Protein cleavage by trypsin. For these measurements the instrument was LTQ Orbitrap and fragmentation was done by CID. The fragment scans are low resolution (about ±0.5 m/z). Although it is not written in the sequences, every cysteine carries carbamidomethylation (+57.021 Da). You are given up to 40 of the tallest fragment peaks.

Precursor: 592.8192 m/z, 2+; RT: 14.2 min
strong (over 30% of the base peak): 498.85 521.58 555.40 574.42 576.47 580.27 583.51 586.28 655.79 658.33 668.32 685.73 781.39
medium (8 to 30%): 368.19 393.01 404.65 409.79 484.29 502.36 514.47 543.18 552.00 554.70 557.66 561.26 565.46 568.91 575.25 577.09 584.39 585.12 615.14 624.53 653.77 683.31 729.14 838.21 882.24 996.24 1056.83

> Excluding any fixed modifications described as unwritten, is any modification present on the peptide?
Modifications to report: none.

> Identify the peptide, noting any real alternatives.
#1 STNTLIAHAEK - 99%

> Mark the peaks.
583.51 parent-18^2, 668.32 y6, 555.40 y5, 498.85 y9^2, 781.39 y7, 484.29 y4, 683.31 b7-18

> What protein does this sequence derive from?
Cell surface hydrolase, DUF915 family,membrane-bound (lp_2519, F9UR44), residues 61 to 71.